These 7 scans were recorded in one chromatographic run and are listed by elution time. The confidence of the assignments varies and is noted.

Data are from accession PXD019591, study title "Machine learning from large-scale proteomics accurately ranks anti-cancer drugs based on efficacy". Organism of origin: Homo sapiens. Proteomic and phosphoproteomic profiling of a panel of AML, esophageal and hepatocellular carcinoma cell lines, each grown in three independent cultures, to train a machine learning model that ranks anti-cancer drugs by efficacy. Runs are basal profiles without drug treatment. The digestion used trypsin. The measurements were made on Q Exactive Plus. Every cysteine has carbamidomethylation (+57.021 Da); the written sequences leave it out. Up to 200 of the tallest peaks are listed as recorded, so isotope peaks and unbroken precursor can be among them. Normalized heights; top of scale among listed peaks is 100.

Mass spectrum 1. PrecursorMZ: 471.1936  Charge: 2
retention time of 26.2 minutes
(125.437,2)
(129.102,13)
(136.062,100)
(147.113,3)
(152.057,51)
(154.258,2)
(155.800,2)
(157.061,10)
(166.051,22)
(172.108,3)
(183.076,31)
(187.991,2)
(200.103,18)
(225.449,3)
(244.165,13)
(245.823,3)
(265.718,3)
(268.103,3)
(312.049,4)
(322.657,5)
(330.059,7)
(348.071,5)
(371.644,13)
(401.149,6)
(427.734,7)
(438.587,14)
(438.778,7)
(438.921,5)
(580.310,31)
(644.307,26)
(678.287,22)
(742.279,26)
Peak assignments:
147.11 y1 +K
244.17 y2 +P
742.28 y6
371.64 y6^2
200.10 b2 +AQ
129.10 y1-H2O
644.31 y6-H3PO4
678.29 y6-CH4SO
322.66 y6-H3PO4^2
183.08 b2-NH3
172.11 a2
Candidate peptides:
1. AQPSM[+15.9949]S[+79.9663]PK	0.55
2. AQPS[+79.9663]M[+15.9949]SPK	0.30
Neutral mass: 940.373 Da

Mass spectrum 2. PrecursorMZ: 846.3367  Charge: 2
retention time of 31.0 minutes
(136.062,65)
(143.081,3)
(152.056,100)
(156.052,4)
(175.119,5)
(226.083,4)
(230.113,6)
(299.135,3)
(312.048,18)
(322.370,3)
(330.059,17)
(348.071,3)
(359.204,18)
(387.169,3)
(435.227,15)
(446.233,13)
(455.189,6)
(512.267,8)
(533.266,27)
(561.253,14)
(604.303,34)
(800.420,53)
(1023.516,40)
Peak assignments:
175.12 y1 +R
359.20 y3 +PS
446.23 y4 +S
533.27 y5 +S
604.30 y6 +A
800.42 y8 +PV
561.25 y11^2 +PGS[+79.9663]
143.08 b2 +AA
230.11 b3 +S
435.23 y9-H3PO4^2
1023.52 y11-H3PO4
512.27 y11-H3PO4^2
299.14 b4-H2O
Candidate peptides:
1. AASSSS[+79.9663]PGS[+79.9663]PVASSPSR	0.60
2. AASS[+79.9663]SSPGS[+79.9663]PVASSPSR	0.20
3. AASSS[+79.9663]SPGS[+79.9663]PVASSPSR	0.15
Neutral mass: 1690.659 Da

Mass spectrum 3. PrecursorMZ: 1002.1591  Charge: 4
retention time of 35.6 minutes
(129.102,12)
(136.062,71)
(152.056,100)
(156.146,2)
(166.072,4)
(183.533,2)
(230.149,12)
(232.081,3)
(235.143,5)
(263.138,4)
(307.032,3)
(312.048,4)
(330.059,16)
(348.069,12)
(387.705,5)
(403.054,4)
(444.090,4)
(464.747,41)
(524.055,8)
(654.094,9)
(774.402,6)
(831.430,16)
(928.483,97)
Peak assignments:
774.40 y8
387.71 y8^2
831.43 y9 +G
928.48 y10 +P
464.75 y10^2
263.14 b2 +YV
235.14 a2
Candidate peptides:
1. YVTKPNS[+79.9663]DDEDDGDEKEDDEEDKDDVPGPSTGGSLR	0.35
2. YVT[+79.9663]KPNSDDEDDGDEKEDDEEDKDDVPGPSTGGSLR	0.20
Neutral mass: 4004.607 Da

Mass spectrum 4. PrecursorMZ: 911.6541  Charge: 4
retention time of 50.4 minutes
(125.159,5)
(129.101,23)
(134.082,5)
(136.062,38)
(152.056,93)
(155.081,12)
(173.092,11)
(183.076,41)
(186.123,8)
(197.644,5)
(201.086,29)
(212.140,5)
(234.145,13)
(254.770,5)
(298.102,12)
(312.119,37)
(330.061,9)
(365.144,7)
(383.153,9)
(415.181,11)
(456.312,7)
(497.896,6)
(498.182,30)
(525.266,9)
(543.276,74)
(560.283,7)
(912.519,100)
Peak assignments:
234.15 y2 +SK
543.28 y5 +PPD
201.09 b2 +EA
129.10 y1-H2O
525.27 y5-H2O
183.08 b2-H2O
312.12 b3-H2O
383.15 b4-H2O
498.18 b5-H2O
173.09 a2
155.08 int. GP
186.12 int. GK
Candidate peptides:
1. EAEADLSFDSYHSTQTDLGPSLGKPGETS[+79.9663]PPDSK	0.30
2. EAEADLSFDSY[+79.9663]HSTQTDLGPSLGKPGETSPPDSK	0.05
3. EAEADLSFDSYHSTQTDLGPSLGKPGET[+79.9663]SPPDSK	0.05
Neutral mass: 3642.587 Da

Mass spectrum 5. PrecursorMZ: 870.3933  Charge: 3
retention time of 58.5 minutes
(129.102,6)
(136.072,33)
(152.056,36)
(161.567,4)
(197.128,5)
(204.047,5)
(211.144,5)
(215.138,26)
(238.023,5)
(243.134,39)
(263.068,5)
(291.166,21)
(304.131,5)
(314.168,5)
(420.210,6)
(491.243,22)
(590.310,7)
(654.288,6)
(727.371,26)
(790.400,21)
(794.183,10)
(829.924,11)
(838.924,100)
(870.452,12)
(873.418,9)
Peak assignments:
291.17 y3 +GSK
420.21 y4 +E
491.24 y5 +A
590.31 y6 +V
727.37 y7 +H
790.40 y15^2
838.92 y16^2 +P
243.13 b2 +LE
314.17 b3 +A
129.10 y1-H2O
829.92 y16-H2O^2
215.14 a2
Candidate peptides:
1. LEASYSDS[+79.9663]PPGEEDLLVHVAEGSK	0.45
2. LEASYS[+79.9663]DSPPGEEDLLVHVAEGSK	0.20
3. LEAS[+79.9663]YSDSPPGEEDLLVHVAEGSK	0.15
4. LEASY[+79.9663]SDSPPGEEDLLVHVAEGSK	0.10
Neutral mass: 2608.158 Da

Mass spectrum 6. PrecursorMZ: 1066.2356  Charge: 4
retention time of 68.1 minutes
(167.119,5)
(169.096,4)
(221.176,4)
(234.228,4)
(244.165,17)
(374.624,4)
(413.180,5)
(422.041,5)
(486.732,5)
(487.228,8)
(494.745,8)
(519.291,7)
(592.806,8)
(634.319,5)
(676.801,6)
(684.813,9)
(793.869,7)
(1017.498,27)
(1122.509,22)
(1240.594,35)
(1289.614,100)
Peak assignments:
244.17 y2 +PK
519.29 y5 +FGA
634.32 y6 +D
1122.51 y10
1289.61 y24^2
413.18 b4-H2O
684.81 b13-H3PO4^2
793.87 b15-H3PO4^2
169.10 int. PA
Candidate peptides:
1. SNTQGPAYS[+79.9663]HLTEFAPPPTPMVDHLVASNPFEDDFGAPK	0.20
2. S[+79.9663]NTQGPAYSHLTEFAPPPTPMVDHLVASNPFEDDFGAPK	0.15
3. SNT[+79.9663]QGPAYSHLTEFAPPPTPMVDHLVASNPFEDDFGAPK	0.10
4. SNTQGPAYSHLT[+79.9663]EFAPPPTPMVDHLVASNPFEDDFGAPK	0.10
Neutral mass: 4260.913 Da

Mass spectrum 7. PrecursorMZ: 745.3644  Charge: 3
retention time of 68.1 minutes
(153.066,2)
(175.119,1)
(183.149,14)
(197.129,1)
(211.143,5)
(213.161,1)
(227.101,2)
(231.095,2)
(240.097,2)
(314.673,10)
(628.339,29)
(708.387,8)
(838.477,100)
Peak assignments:
175.12 y1 +R
628.34 y5
314.67 y5^2
838.48 y7 +PI
213.16 b2 +VL
708.39 b7-H3PO4
183.15 int. IP-CO
211.14 int. IP
227.10 int. PE
231.10 int. TE
Candidate peptides:
1. VLS[+79.9663]PESLSCTEIPIPLNER	0.65
2. VLSPES[+79.9663]LSCTEIPIPLNER	0.15
3. VLSPESLS[+79.9663]CTEIPIPLNER	0.05
4. VLSPESLSCT[+79.9663]EIPIPLNER	0.05
Neutral mass: 2233.071 Da